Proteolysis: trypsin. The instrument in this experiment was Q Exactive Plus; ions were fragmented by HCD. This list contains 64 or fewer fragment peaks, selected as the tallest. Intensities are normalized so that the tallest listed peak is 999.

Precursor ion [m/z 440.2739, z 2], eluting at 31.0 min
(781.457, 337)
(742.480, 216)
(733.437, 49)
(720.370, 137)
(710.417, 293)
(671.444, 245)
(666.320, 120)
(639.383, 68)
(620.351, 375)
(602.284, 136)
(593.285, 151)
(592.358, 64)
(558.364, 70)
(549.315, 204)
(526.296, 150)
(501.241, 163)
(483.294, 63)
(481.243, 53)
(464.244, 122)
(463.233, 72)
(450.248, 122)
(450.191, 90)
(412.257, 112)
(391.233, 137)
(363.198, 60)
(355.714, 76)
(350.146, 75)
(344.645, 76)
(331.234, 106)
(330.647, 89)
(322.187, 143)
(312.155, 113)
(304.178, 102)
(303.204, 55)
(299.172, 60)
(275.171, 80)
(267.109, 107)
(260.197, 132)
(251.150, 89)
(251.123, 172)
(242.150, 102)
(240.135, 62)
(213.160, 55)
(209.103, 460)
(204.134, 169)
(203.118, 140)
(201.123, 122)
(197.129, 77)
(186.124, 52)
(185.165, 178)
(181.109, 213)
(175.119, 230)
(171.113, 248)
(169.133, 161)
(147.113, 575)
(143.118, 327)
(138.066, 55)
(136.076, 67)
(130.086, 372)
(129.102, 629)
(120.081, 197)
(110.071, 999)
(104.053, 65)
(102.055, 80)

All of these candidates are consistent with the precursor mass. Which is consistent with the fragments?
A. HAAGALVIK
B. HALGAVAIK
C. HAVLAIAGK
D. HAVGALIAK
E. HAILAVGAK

B (HALGAVAIK).

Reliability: confident
Assigned peaks:
y1: 147.113
y2: 260.197
y3: 331.234
y6: 558.364
y7: 671.444
y8: 742.480
b2: 209.103
b3: 322.187
b5: 450.248
b6: 549.315
b7: 620.351
b8: 733.437
y1-H2O: 129.102
y1-NH3: 130.086
b3-H2O: 304.178
a2: 181.109
a7: 592.358
internal GAVA: 299.172
immonium H: 110.071
Probable second peptide in the scan: VAALHLEK (2+, m/z 440.77): b2 171.113, b3 242.150, y4 526.296, y5 639.383, y6 710.417, y7 781.457